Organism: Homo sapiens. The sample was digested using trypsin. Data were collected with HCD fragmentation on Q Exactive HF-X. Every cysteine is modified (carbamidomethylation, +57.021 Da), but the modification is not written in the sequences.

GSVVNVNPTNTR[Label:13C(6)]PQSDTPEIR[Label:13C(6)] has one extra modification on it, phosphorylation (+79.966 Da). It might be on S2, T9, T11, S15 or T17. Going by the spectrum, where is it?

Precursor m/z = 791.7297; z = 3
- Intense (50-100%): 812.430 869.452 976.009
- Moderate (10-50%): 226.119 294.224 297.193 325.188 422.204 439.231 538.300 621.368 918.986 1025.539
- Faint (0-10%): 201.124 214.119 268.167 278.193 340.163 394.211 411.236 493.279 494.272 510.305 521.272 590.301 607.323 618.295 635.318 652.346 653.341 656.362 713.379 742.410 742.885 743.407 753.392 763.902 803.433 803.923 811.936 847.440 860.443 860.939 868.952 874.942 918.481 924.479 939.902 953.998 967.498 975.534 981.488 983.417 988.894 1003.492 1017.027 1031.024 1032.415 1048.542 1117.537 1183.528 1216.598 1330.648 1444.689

Modification at S2 explains y14²⁺ at 812.430, y15²⁺ at 869.452 and y17²⁺ at 976.009; modification at T9 does not. y14²⁺ at 812.430, y15²⁺ at 869.452 and y17²⁺ at 976.009 can be explained by S2 but not by T11. S2 fits y14²⁺ at 812.430, y15²⁺ at 869.452 and y17²⁺ at 976.009; the alternative, S15, fails to. The site turns out to be S2: GS[Phospho]VVNVNPTNTR[Label:13C(6)]PQSDTPEIR[Label:13C(6)].

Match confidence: secure
Peak annotations: 294.224 is y2; 621.368 is y5; 1048.542 is y9; 656.362 is y11²⁺; 713.379 is y12²⁺; 763.902 is y13²⁺; 812.430 is y14²⁺; 869.452 is y15²⁺; 918.986 is y16²⁺; 976.009 is y17²⁺; 1025.539 is y18²⁺; 803.923 is y14-NH3²⁺; 860.443 is y15-H2O²⁺; 860.939 is y15-NH3²⁺; 967.498 is y17-NH3²⁺; 1017.027 is y18-NH3²⁺; 226.119 is b3-H3PO4; 325.188 is b4-H3PO4; 439.231 is b5-H3PO4; 538.300 is b6-H3PO4; 652.346 is b7-H3PO4; 214.119 is VN internal